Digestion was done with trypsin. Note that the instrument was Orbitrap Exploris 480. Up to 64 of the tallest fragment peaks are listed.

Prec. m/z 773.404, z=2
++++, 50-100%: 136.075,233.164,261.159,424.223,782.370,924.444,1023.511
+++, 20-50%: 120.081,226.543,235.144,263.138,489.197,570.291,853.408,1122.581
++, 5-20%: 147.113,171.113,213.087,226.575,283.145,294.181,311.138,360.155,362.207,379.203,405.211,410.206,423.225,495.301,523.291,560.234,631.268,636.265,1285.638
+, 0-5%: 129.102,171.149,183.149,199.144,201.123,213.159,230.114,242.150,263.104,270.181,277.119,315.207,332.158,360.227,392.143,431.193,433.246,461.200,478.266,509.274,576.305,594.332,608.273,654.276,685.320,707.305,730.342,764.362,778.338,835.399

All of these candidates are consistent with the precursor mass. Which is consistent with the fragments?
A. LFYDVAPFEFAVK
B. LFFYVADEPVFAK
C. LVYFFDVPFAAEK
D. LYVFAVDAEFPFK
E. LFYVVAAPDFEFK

(E)

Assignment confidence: 99%
Annotation: 261.159 = b(2) | 782.370 = y(6) | 233.164 = a(2) | 924.444 = y(8) | 1023.511 = y(9) | 136.075 = imm(Y) | 424.223 = b(3) | 853.408 = y(7) | 120.081 = imm(F) | 235.144 = int YV-CO | 489.197 = int PDFE | 263.138 = int YV | 570.291 = y(4) | 1122.581 = y(10) | 294.181 = y(2) | 311.138 = int FY | 410.206 = int FYV | 1285.638 = y(11) | 523.291 = b(4) | 360.155 = int PDF | 213.087 = int PD | 405.211 = y(3)-H2O | 423.225 = y(3) | 636.265 = int PDFEF | 362.207 = int YVV | 283.145 = int FY-CO | 147.113 = y(1) | 171.113 = int VA | 764.362 = y(6)-H2O | 129.102 = y(1)-H2O | 685.320 = y(5) | 509.274 = int FYVV | 171.149 = int VV-CO | 242.150 = int VAA | 277.119 = int FE | 270.181 = int VVA | 199.144 = int VV | 431.193 = int APDF | 433.246 = int YVVA | 392.143 = int DFE | 263.104 = int DF | 835.399 = y(7)-H2O